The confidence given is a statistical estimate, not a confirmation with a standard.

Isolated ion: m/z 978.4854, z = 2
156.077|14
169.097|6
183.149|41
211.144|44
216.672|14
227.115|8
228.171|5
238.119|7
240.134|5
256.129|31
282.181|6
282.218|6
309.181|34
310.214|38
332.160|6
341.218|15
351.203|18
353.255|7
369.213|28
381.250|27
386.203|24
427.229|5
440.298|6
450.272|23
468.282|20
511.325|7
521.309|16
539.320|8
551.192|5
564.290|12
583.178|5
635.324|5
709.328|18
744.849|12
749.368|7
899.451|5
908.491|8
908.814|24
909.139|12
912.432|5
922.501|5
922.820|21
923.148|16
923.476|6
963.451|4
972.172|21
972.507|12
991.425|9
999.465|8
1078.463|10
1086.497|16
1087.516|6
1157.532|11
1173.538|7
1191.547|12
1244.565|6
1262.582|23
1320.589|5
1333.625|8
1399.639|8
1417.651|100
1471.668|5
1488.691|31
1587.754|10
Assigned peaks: 156.08 -> y1, 169.10 -> internal AP, 183.15 -> internal PI-CO, 211.14 -> internal PI, 227.12 -> y2, 238.12 -> b3-H2O, 256.13 -> b3, 282.18 -> internal API, 310.21 -> internal PIV, 332.16 -> internal APY, 341.22 -> a4, 351.20 -> b4-H2O, 369.21 -> b4, 381.25 -> internal APIV, 427.23 -> y4, 450.27 -> b5-H2O, 468.28 -> b5, 511.33 -> a6, 521.31 -> b6-H2O, 539.32 -> b6, 564.29 -> y5, 635.32 -> y6, 709.33 -> y13++, 744.85 -> y14++, 749.37 -> y7, 899.45 -> y17++, 912.43 -> y8, 999.47 -> y9, 1086.50 -> y10, 1157.53 -> y11, 1320.59 -> y12, 1399.64 -> y13-H2O, 1417.65 -> y13, 1471.67 -> y14-NH3, 1488.69 -> y14, 1587.75 -> y15
Match: SAPIVAPYASSYNAHSIAH - 99%
Modifications: none; Elemental formula: C88H130N24O27; Theoretical neutral mass: 1954.9537 Da; Error: +1.3 ppm; Matched intensity: 66%; Backbone bonds with an ion: 16 of 18; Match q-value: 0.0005; Source protein: Uncharacterized protein (HERILL_LOCUS5706, A0A7R8ULI3); Precursor neutral mass: 1954.956 Da; Order not shown by the fragments: S1-A2, S16-I17

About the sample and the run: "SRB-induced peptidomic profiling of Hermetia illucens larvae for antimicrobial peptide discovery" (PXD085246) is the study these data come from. The sample was prepared from Hermetia illucens. The study looks for antimicrobial peptides that black soldier fly larvae make when challenged with the sulfate-reducing bacterium Desulfovibrio vulgaris. Fifth-instar larvae injected with D. vulgaris were compared with untreated control larvae by peptidomics, and upregulated peptides were screened as antimicrobial candidates. A protease was not used on the sample before the peptides were measured. How were the spectra acquired? On Q Exactive HF-X, using HCD.